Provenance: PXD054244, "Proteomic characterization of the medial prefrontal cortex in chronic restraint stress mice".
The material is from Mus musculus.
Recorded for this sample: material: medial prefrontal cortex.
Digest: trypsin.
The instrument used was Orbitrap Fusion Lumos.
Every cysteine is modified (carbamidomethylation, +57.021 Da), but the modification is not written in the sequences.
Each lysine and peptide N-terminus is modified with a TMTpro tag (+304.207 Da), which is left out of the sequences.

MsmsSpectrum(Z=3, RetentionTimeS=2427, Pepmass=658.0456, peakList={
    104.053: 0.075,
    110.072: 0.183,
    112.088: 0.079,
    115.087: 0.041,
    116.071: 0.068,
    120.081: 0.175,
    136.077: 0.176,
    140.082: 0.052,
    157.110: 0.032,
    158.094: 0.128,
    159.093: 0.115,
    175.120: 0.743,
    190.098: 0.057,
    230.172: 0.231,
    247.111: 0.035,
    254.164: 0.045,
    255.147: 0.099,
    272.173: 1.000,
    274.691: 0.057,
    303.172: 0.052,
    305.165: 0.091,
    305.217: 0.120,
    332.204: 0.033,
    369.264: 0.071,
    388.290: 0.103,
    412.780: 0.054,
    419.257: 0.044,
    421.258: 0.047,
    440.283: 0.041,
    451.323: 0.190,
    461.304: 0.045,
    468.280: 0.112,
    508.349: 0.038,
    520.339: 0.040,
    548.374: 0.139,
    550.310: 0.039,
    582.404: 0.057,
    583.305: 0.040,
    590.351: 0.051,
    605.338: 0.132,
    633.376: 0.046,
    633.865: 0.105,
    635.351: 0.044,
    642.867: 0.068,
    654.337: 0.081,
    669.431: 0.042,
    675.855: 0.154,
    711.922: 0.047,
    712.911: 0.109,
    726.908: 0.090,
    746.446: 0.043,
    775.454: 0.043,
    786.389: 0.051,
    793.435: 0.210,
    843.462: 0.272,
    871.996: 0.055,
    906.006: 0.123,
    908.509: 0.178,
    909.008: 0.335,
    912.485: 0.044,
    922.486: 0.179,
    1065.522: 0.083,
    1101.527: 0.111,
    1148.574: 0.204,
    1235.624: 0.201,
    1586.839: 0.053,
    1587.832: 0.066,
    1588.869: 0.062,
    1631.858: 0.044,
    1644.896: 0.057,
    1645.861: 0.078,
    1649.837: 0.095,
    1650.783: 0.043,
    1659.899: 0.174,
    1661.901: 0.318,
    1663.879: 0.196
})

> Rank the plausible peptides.
KSPEESWVVFR, firm, 99%

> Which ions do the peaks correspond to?
175.120 = y1, 421.258 = y3, 793.435 = y6, 922.486 = y7, 1148.574 = y9, 1235.624 = y10, 369.264 = b1++, 412.780 = b2++, 461.304 = b3++, 590.351 = b5++, 633.865 = b6++, 726.908 = b7++, 157.110 = y1-H2O, 158.094 = y1-NH3, 305.165 = y2-NH3, 112.088 = imm. R-NH3, 120.081 = imm. F, 159.093 = imm. W, 305.217 = cleaved tag

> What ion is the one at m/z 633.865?
The peak at m/z 633.865 is the ion b6++, which here means the first 6 residues (KSPEES), charge 2+.